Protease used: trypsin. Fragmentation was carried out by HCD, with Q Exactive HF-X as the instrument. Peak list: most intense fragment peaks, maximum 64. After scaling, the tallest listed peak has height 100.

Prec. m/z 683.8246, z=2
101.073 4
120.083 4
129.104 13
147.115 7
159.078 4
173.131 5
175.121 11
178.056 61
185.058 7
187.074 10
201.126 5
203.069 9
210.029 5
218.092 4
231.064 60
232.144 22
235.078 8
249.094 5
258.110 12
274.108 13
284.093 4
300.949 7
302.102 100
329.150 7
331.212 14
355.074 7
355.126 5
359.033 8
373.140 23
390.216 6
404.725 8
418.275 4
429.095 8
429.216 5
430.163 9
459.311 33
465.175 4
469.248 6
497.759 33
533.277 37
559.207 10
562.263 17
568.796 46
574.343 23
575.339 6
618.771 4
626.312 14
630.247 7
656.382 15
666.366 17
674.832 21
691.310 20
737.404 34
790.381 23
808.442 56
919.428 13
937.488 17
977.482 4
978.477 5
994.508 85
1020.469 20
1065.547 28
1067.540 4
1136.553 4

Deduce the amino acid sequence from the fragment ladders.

At charge 2+, a precursor m/z of 683.8246 gives a neutral mass of 1365.635 Da.

y ladder (C-terminus first), start = water + proton (19.018):
y1 175.121: +156.103 = R
y2 232.144: +57.023 = G
y3 331.212: +99.068 = V
y4 459.311: +128.099 = K
y5 574.343: +115.032 = D
y6 737.404: +163.061 = Y
y7 808.442: +71.038 = A
y8 937.488: +129.046 = E
y9 994.508: +57.020 = G
y10 1065.547: +71.039 = A
Intact peptide (MH+) less the final y ion: 301.09 = a gap that could be D + W

Beginning at a proton (1.007), read the b ions from the N-terminus:
b2 231.064: +230.057 = a gap consistent with D + D
b3 302.102: +71.038 = A
b4 373.140: +71.038 = A
b5 430.163: +57.023 = G
b6 559.207: +129.044 = E
b7 630.247: +71.040 = A

Combined: [230.057]AAGEAYDKVGR. These steps give only the mass of each gap.

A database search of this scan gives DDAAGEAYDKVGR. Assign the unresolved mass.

The gap of 230.057 is DD, calculated 230.054.
Peptide mass: 1365.616 Da (calculated).

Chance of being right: 0.99
What each peak is: DA-CO internal (159.078), y1+ (175.121), DA internal (187.074), a2+ (203.069), b2+ (231.064), y2+ (232.144), DAA internal (258.110), a3+ (274.108), b3-H2O+ (284.093), b3+ (302.102), AAGE internal (329.150), y3+ (331.212), b4-H2O+ (355.126), b4+ (373.140), y7++ (404.725), b5+ (430.163), y4+ (459.311), y8++ (469.248), y9++ (497.759), y10++ (533.277), b6+ (559.207), y11++ (568.796), y5+ (574.343), y12++ (626.312), b7+ (630.247), y6+ (737.404), y7+ (808.442), y8+ (937.488), y9-NH3+ (977.482), y9-NH3+ 13C (978.477), y9+ (994.508), y10+ (1065.547)